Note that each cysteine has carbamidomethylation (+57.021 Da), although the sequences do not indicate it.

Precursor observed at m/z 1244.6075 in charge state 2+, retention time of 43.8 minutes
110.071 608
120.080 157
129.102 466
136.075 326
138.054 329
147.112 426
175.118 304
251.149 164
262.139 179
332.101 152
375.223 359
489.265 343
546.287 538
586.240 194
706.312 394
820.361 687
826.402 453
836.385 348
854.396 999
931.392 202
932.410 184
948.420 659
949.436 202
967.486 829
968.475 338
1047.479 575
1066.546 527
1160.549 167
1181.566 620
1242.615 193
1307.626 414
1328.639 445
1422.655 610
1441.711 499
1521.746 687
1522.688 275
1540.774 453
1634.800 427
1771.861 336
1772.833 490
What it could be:
1) TADQTSLHLVDFLVQNCGNLDK, 99%
PTMs: only the fixed ones
Theoretical neutral mass: 2487.2064 Da
Share of listed intensity explained: 84%
Cleavages seen: 15 of 21
Taxon: Homo sapiens
Residues the ladder does not order: T1-L7
Annotation:
- b_8, 854.396
- b_9, 967.486
- y_13, 1521.746
- y_7, 820.361
- y_8, 948.420
- b_11, 1181.566
- y_12, 1422.655
- imm. H, 110.071
- y_9, 1047.479
- y_5, 546.287
- b_10, 1066.546
- b_13, 1441.711
- y_1-H2O, 129.102
- b_15-NH3 2+, 826.402
- b_14, 1540.774
- b_12, 1328.639
- y_14, 1634.800
- y_1, 147.112
- y_11, 1307.626
- y_6, 706.312
- y_3, 375.223
- b_8-H2O, 836.385
- y_4, 489.265
- y_15, 1771.861
- y_8-NH3, 931.392
- b_6-H2O, 586.240
- y_2, 262.139
- y_10, 1160.549
- internal LH, 251.149
- imm. F, 120.080
- internal NCG, 332.101

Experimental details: The origin of the sample is Homo sapiens. Recorded for this sample: run type: fraction series; strain: HCCLM3; material: cells; health: hepatocellular carcinoma; method: Q Exactive, data-dependent LC-MS/MS. The fragments were produced by HCD.